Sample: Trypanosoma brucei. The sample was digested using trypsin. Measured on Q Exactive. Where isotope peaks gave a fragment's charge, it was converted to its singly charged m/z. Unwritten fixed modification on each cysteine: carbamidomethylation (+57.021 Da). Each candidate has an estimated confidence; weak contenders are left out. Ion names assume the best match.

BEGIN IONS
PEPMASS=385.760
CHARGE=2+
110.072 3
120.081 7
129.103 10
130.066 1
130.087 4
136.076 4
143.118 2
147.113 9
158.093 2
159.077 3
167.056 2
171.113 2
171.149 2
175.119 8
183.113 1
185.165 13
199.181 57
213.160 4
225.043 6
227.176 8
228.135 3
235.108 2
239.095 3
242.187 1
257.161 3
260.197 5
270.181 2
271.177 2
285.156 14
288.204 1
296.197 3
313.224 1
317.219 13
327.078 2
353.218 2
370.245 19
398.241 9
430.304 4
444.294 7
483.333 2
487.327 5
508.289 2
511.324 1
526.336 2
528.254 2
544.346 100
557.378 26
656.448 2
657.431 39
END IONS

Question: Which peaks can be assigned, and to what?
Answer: 544.346 -> y6; 199.181 -> a2; 657.431 -> y7; 285.156 -> internal GGLG; 317.219 -> y3; 129.103 -> y1-H2O; 147.113 -> y1; 227.176 -> b2; 487.327 -> y5; 260.197 -> y2; 130.087 -> y1-NH3; 430.304 -> y4; 228.135 -> internal LGG; 171.113 -> internal LG; 483.333 -> a6; 143.118 -> internal LG-CO; 242.187 -> y2-H2O; 511.324 -> b6

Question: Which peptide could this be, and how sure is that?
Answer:
  LLGGLGLK, probability 99%

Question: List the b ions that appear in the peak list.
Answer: b2 and b6.

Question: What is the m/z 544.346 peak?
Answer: The ion observed at m/z 544.346 is y6. It represents the last 6 residues (GGLGLK), charge 1+.

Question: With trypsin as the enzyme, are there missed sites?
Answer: No missed cleavages.